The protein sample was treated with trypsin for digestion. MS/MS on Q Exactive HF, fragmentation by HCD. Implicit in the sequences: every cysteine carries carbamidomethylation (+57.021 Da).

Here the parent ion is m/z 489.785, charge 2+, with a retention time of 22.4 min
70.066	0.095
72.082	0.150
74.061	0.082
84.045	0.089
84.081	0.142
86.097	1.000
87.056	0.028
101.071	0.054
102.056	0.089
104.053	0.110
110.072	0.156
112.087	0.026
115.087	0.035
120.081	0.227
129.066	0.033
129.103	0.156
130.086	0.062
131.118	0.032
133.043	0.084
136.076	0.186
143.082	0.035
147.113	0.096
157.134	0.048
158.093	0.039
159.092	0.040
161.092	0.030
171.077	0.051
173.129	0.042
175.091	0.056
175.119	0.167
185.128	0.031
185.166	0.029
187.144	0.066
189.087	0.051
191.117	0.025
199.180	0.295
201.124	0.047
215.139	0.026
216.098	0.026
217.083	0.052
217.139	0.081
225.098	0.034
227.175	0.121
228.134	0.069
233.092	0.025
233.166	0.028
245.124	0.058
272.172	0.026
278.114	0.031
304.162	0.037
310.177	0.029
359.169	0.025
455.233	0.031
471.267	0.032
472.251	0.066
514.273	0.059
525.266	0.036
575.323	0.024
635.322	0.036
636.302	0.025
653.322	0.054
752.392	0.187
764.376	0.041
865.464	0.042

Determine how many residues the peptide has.
A total of 8 residues.

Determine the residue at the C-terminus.
K, that is, lysine.

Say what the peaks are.
72.082	Imm-V
74.061	Imm-T
84.045	Imm-Q-NH3
84.081	Imm-K-NH3
86.097	Imm-L/I
87.056	Imm-N
101.071	Imm-Q
129.103	y1-H2O
130.086	y1-NH3
136.076	Imm-Y
147.113	y1
199.180	a2
216.098	int NT
227.175	b2
228.134	int VQ
310.177	y2
525.266	y4
635.322	y5-H2O
636.302	y5-NH3
653.322	y5
752.392	y6
865.464	y7

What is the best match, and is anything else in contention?
LLVQNTYK, confident, 99%